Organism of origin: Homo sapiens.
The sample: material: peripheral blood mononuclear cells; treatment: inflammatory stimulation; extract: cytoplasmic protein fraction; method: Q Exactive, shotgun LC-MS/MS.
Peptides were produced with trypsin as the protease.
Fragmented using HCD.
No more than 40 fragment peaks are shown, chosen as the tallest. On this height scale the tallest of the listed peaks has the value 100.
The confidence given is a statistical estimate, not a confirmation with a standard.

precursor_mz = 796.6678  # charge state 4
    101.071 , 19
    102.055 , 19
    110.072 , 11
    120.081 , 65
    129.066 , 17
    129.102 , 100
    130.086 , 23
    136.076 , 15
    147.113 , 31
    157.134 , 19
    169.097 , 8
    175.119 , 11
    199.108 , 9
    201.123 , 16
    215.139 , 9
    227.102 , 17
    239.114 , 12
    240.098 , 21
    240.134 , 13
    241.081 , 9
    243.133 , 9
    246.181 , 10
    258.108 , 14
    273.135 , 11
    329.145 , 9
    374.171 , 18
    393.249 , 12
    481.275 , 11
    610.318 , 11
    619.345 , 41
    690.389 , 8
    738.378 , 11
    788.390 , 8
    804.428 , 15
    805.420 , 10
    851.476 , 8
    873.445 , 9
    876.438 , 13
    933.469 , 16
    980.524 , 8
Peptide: QQKLEQLELEKQKLQEEQENAPEFVK (confidence 90%)
Modified residues: none; Formula: C139H227N37O48; Error: -1.2 ppm; Backbone bonds with an ion: 7 of 25; Protein match: Protein FAM107B (FAM107B, Q9H098); Residues: 88-113; Protein's organism: Homo sapiens
Ion assignments:
| m/z | ion |
|---|---|
| 147.113 | y1 |
| 246.181 | y2 |
| 393.249 | y3 |
| 619.345 | y5 |
| 690.389 | y6 |
| 804.428 | y7 |
| 933.469 | y8 |
| 129.102 | y1-H2O |
| 130.086 | y1-NH3 |
| 239.114 | b2-H2O |
| 240.098 | b2-NH3 |
| 481.275 | b4-NH3 |
| 610.318 | b5-NH3 |
| 738.378 | b6-NH3 |
| 101.071 | a1 |
| 169.097 | AP internal |
| 199.108 | PE-CO internal |
| 215.139 | LE-CO internal |
| 227.102 | PE internal |
| 243.133 | LE internal |
| 258.108 | EQ internal |
| 374.171 | PEF internal |
| 102.055 | Imm-E |
| 120.081 | Imm-F |